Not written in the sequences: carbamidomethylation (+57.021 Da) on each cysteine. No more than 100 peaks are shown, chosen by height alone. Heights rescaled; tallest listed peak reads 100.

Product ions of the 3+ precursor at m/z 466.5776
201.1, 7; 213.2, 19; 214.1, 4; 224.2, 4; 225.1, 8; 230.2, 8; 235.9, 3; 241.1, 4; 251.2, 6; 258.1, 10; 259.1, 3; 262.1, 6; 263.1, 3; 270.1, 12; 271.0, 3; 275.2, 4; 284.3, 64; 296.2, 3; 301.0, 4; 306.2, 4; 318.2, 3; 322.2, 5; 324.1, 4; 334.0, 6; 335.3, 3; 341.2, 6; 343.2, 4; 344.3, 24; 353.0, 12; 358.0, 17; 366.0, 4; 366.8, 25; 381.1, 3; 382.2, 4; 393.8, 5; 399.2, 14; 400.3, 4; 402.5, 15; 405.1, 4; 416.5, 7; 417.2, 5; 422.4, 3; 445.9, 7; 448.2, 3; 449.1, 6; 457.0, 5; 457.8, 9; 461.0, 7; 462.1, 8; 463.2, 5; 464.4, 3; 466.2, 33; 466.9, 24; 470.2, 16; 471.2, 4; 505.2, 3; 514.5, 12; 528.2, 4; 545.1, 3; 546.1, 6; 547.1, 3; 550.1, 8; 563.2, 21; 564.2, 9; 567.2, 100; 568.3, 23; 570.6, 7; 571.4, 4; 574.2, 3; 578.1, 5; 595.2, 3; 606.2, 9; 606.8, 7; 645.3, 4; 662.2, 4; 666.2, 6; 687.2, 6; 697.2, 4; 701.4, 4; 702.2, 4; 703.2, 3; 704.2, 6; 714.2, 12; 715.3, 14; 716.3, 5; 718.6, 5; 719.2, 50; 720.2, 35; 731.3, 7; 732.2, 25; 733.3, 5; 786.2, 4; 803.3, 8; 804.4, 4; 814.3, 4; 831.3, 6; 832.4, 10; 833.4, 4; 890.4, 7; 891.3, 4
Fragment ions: {"262.1": "y2 +SR", "399.2": "y3 +H", "470.2": "y4 +A", "567.2": "y5 +P", "284.3": "y5^2", "666.2": "y6 +V", "803.3": "y7 +H", "890.4": "y8 +S", "514.5": "y9^2 +H", "606.2": "y11^2 +AL", "258.1": "b2 +WA", "595.2": "b5 +LHS", "732.2": "b6 +H", "366.8": "b6^2", "831.3": "b7 +V", "400.3": "y3+i", "471.2": "y4+i", "568.3": "y5+i", "733.3": "b6+i", "804.4": "y7+i", "891.3": "y8+i"}
Sequence: WALHSHVPAHSR (99%)
PTMs: none | Elemental formula: C63H92N22O15 | Mass error: -0.2 ppm | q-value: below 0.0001 | Neutral mass: 1396.711 Da

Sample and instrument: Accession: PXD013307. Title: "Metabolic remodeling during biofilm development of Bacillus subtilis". This one is from Bacillus subtilis subsp. subtilis NCIB 3610 = ATCC 6051 = DSM 10. Digestion of the proteins employed trypsin. Note that fragmentation was by HCD. MS2 resolution: low (0.5 m/z tolerance).